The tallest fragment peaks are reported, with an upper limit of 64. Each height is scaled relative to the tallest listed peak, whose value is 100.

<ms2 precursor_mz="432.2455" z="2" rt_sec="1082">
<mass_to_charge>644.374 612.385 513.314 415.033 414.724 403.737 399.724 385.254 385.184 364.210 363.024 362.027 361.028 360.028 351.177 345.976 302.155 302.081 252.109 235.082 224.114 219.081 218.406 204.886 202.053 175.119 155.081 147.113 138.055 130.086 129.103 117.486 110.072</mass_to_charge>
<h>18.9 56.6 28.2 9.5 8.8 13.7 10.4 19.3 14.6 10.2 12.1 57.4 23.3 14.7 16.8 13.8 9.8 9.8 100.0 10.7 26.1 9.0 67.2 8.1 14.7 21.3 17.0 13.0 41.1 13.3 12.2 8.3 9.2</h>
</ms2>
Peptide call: GH(+57.02)VQPIR (85%); else (+57.02)-GHVQPIR (5%)
Too few site-determining ions to place the modification firmly.
Bond coverage: 5 of 6 | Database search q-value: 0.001
Peaks accounted for for the leading candidate:
252.109  b2+
612.385  y5+
513.314  y4+
224.114  a2+
175.119  y1+
385.254  y3+
351.177  b3+
403.737  y6++
110.072  H immonium

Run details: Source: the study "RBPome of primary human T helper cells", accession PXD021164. In terms of species, the sample is from Homo sapiens. Proteins were proteolysed with trypsin. Instrument: Q Exactive HF; fragmentation: HCD.